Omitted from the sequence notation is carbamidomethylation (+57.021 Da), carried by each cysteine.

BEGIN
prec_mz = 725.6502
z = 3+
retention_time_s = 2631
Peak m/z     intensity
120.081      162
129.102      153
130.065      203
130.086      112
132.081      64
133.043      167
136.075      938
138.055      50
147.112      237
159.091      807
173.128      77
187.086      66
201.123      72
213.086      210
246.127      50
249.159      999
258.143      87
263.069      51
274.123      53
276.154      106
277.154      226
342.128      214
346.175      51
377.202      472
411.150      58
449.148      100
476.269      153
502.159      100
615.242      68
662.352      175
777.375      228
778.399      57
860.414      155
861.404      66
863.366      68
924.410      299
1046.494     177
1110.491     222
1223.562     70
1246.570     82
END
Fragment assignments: 147.112 = y1 +K | 276.154 = y2 +E | 377.202 = y3 +T | 476.269 = y4 +V | 662.352 = y5 +W | 777.375 = y6 +D | 924.410 = y7 +M(+15.99) | 1110.491 = y8 +W | 1223.562 = y9 +L | 277.154 = b2 +YI | 129.102 = y1-H2O | 130.086 = y1-NH3 | 258.143 = y2-H2O | 860.414 = y7-CH4SO | 1046.494 = y8-CH4SO | 346.175 = b3-H2O | 249.159 = a2 | 173.128 = int(IS-CO) | 201.123 = int(IS) | 213.086 = int(PD) | 246.127 = int(CL-CO) | 263.069 = int(M(+15.99)D) | 274.123 = int(CL) | 342.128 = int(PDE) | 449.148 = int(WM(+15.99)D) | 502.159 = int(PDEC) | 615.242 = int(PDECL) | 133.043 = Imm-C(cam) | 136.075 = Imm-Y | 159.091 = Imm-W
Likeliest peptide: YISSPDECLWM(+15.99)DWVTEK, almost certain
PTMs: oxidation on M11
Calculated monoisotopic mass: 2173.9336 Da
Precursor error: -2.2 ppm
Cleavages seen: 10 of 16
Protein match: Metalloproteinase inhibitor 2 (TIMP2, P16035)
Position in protein: 165-181

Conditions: Sample species: Homo sapiens. Recorded for this sample: material: urine; clinical group: healthy; extract: protein fraction (ultrafiltration retentate, digested); fraction: fraction 3-5; method: LC-MS/MS, Q Exactive. Ion dissociation was performed by HCD.